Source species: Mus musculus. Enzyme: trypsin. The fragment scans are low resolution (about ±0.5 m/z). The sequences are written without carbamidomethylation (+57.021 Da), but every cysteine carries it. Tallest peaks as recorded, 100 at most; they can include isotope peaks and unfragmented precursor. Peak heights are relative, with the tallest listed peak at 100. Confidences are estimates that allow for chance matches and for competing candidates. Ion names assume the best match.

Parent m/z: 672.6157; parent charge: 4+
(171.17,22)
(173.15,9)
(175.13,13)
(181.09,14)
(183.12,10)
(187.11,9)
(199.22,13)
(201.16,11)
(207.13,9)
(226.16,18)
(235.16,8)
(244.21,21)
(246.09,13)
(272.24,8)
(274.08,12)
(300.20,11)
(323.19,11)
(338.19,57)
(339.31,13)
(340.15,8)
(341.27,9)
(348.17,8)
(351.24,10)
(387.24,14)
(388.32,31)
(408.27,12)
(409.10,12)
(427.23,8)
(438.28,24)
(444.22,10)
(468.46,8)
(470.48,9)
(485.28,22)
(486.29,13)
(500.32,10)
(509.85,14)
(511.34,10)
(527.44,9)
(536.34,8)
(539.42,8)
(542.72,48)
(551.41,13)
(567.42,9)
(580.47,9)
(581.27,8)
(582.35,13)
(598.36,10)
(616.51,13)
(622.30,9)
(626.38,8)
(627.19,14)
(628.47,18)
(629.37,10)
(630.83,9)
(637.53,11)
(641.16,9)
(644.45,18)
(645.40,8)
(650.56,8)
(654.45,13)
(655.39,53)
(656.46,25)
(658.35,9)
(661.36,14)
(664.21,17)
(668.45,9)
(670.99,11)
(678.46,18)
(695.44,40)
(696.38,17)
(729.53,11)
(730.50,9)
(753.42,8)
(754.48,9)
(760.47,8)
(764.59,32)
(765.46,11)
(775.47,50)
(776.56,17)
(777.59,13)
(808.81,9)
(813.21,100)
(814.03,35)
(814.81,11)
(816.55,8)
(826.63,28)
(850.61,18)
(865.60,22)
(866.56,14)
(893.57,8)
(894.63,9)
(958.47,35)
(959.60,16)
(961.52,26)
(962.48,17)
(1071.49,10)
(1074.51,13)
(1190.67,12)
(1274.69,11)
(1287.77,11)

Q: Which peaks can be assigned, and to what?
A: 171.17 b2, 175.13 y1, 338.19 y2, 388.32 y6++, 511.34 b5, 542.72 y15+++, 598.36 b6, 655.39 b7, 656.46 b7 M+1, 661.36 y5-NH3, 678.46 y5, 764.59 y14++, 775.47 y6, 776.56 y6 M+1, 813.21 y15++, 865.60 b9, 866.56 b9 M+1, 961.52 y8, 962.48 y8 M+1, 1074.51 y9, 1274.69 y11

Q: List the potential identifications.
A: GLPKDSGPLPTPPGVSLLGEPPKDYR
Estimated confidence: 99%
Next best: nothing close

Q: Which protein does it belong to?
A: Ribonucleoprotein PTB-binding 1 (Raver1, Q9CW46), residues 484 to 509 (not unique: other genes encoding it, 1).

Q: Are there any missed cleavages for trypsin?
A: 2, C-terminal to K4 and K23.

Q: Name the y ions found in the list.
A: y1, y2, y5, y6, y8, y9, y11, y14 and y15.